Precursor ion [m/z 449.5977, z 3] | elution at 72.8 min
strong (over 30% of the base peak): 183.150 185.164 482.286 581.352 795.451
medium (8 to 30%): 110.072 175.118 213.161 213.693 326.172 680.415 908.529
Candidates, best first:
- LVEPIDVVAHVR (high)
Mods: none | Formula: C61H103N17O17 | Precursor mass error: -0.4 ppm | Backbone bonds with an ion: 7 of 11 | Neutral mass: 1345.771 Da | Residues the ladder does not order: L1-V2, E3-P4, A9-V11
Ion assignments: 175.118: y1, 482.286: y4, 581.352: y5, 680.415: y6, 795.451: y7, 908.529: y8, 213.161: b2, 185.164: a2, 326.172: int VEP, 110.072: Imm-H

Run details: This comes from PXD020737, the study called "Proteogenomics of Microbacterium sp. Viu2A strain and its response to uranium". The sample is from Microbacterium sp. Sample conditions: strain: Viu2A. The digest was prepared with trypsin. The experiment used Q Exactive HF as its mass spectrometer.